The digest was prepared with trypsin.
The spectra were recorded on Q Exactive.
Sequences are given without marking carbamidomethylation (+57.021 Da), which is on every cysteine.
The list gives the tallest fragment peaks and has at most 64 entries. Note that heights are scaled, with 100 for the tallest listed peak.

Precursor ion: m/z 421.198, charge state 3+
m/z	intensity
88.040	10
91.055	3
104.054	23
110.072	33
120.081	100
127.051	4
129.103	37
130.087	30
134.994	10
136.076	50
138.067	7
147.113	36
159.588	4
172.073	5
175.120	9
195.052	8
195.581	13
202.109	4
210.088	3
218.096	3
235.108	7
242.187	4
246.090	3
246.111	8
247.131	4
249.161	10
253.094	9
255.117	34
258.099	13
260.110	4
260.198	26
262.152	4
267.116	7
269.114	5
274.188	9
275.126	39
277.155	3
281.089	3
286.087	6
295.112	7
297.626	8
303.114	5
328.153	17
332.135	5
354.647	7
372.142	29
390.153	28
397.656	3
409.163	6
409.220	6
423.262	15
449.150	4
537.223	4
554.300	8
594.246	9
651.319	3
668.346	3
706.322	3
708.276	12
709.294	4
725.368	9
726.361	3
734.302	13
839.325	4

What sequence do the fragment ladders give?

The neutral mass calculated from the precursor m/z 421.198 and charge 3+ is 1260.572 Da.

y ions read from the C-terminal end; the starting point is water plus a proton (19.018):
y1 147.113: +128.095 = K
y2 260.198: +113.085 = L/I
y3 423.262: +163.064 = Y
y4 554.300: +131.038 = M
y5 668.346: +114.046 = N
y6 725.368: +57.022 = G
Last y -> MH+ (whole peptide): 536.21 = an unresolved gap

b ladder from the N-terminus, baseline proton = 1.007:
b2 275.126: +274.119 = tentatively H + H
b3 390.153: +115.027 = D
b4 537.223: +147.070 = F
b5 594.246: +57.023 = G
b7 839.325: +245.079 = a mass that would fit M + N
How far from the last b ion to MH+ minus water? 404.24 = an unresolved gap

These singly charged ions give only part of the sequence: [gap 274.119]DFGNMYLK. Each L may be isoleucine.

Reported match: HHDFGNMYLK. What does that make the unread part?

274.119 Da is HH, whose residues add up to 274.118.
The whole peptide comes to 1260.571 Da, against 1260.572 measured.

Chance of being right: 99%
Annotated peaks: immonium D (88.040), immonium M (104.054), immonium H (110.072), immonium F (120.081), y1-H2O (129.103), y1-NH3 (130.087), immonium Y (136.076), b2^2 (138.067), y1 (147.113), internal GN (172.073), b3^2 (195.581), internal NM-CO (218.096), y2-H2O (242.187), internal NM (246.090), a2 (247.131), internal YL-CO (249.161), internal HD (253.094), b4-H2O^2 (260.110), y2 (260.198), internal MY-CO (267.116), b4^2 (269.114), b2 (275.126), internal YL (277.155), internal MY (295.112), b5^2 (297.626), internal GNM (303.114), b6^2 (354.647), b3-H2O (372.142), b3 (390.153), y3 (423.262), b4 (537.223), y4 (554.300), b5 (594.246), y5-NH3 (651.319), y5 (668.346), y6 (725.368), b7 (839.325)